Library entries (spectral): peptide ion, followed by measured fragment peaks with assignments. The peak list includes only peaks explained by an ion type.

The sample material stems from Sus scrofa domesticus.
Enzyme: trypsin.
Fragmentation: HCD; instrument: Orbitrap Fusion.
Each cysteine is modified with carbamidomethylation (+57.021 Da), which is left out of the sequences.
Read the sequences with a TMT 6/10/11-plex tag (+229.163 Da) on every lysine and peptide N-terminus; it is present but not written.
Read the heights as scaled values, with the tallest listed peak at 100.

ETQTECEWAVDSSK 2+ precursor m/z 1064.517
159.091/4 <Imm-W>
230.113/3 <internal-TQ>
230.170/79 <intact tag>
290.079/3 <internal-EC>
331.218/22 <a1>
359.212/36 <b1>
376.275/30 <y1>
432.265/7 <a2>
460.260/19 <b2>
463.307/16 <y2>
532.329/3 <y3-H2O>
550.339/100 <y3>
560.323/11 <a3>
570.307/3 <b3-H2O>
588.318/25 <b3>
661.368/7 <a4>
665.366/41 <y4>
689.365/18 <b4>
764.433/26 <y5>
790.415/6 <a5>
800.394/4 <b5-H2O>
818.408/26 <b5>
835.470/28 <y6>
950.442/8 <a6>
978.439/13 <b6>
1021.548/23 <y7>
1055.508/23 <precursor-H2O 2+>
1079.484/11 <a7>
1107.481/27 <b7>
1150.594/6 <y8>
1265.563/5 <a8>
1293.563/14 <b8>
1310.626/11 <y9>
1364.600/9 <b9>
1463.678/5 <b10>
Match confidence: very strong

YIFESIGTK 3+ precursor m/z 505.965
102.055/9 <Imm-E>
120.081/41 <Imm-F>
136.076/2 <Imm-Y>
159.076/2 <internal-GT>
173.128/16 <internal-SI-CO>
201.123/2 <internal-SI>
230.170/49 <intact tag>
249.123/1 <internal-FE-CO>
258.671/15 <y3-H2O 2+>
277.118/3 <internal-FE>
315.213/2 <y4-H2O 2+>
359.249/1 <y1-NH3>
365.239/16 <a1>
376.276/45 <y1>
393.234/61 <b1>
459.313/4 <y2-H2O>
477.323/24 <y2>
516.334/48 <y3-H2O>
534.345/100 <y3>
625.391/10 <a3>
629.418/5 <y4-H2O>
647.428/6 <y4>
653.385/52 <b3>
716.450/4 <y5-H2O>
734.460/4 <y5>
754.433/14 <a4>
782.428/60 <b4>
841.464/11 <a5>
851.449/36 <b5-H2O>
869.459/31 <b5>
Match confidence: very strong

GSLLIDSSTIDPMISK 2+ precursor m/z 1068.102
230.170/83 <intact tag>
287.191/8 <b1>
346.229/4 <a2>
374.223/18 <b2>
376.275/33 <y1>
459.312/9 <a3>
463.308/28 <y2>
487.308/30 <b3>
572.398/11 <a4>
576.391/13 <y3>
600.392/49 <b4>
685.479/3 <a5>
707.430/3 <y4>
713.475/18 <b5>
786.476/3 <y5-H2O>
804.484/100 <y5>
828.502/41 <b6>
915.533/8 <b7>
919.512/10 <y6>
984.556/4 <b8-H2O>
1002.563/4 <b8>
1032.597/3 <y7>
1085.600/3 <b9-H2O>
1086.595/4 <b9-H2O 13C>
1103.612/6 <b9>
1198.695/3 <b10-H2O>
1216.693/3 <b10>
1307.704/8 <y10>
1331.725/19 <b11>
1422.728/3 <y11>
Match confidence: very strong

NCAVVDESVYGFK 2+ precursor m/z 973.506
120.081/3 <Imm-F>
136.076/4 <Imm-Y>
230.170/100 <intact tag>
316.218/6 <a1>
344.213/13 <b1>
376.276/38 <y1>
476.249/10 <a2>
504.245/13 <b2>
523.345/9 <y2>
547.285/8 <a3>
575.281/26 <b3>
580.365/20 <y3>
646.354/8 <a4>
674.349/26 <b4>
743.430/19 <y4>
773.417/13 <b5>
842.499/6 <y5>
888.443/21 <b6>
929.525/6 <y6>
964.506/9 <precursor-H2O 2+>
1017.486/6 <b7>
1058.570/10 <y7>
1104.516/8 <b8>
1173.598/8 <y8>
1203.591/5 <b9>
1272.666/7 <y9>
Match confidence: very strong

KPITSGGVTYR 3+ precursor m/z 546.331
112.087/4 <Imm-R-NH3>
136.076/26 <Imm-Y>
158.092/12 <y1-NH3>
175.119/46 <y1>
230.170/100 <intact tag>
294.218/47 <b1 2+>
312.194/4 <internal-PIT>
321.155/11 <y2-NH3>
338.182/5 <y2>
342.745/8 <b2 2+>
399.286/16 <b3 2+>
422.203/5 <y3-NH3>
439.230/5 <y3>
493.325/8 <b5 2+>
521.837/10 <b6 2+>
540.328/4 <precursor-H2O 3+>
550.348/49 <b7 2+>
559.434/8 <a1>
587.429/17 <b1>
599.882/32 <b8 2+>
641.400/11 <b9-H2O 2+>
641.900/11 <b9-H2O 2+ 13C>
650.406/13 <b9 2+>
650.906/14 <b9 2+ 13C>
652.340/11 <y6>
731.932/4 <b10 2+>
739.372/19 <y7>
840.420/32 <y8>
953.503/10 <y9>
1032.548/4 <y10-H2O>
1033.535/4 <y10-NH3>
1050.557/78 <y10>
1099.685/5 <b7>
Match confidence: very strong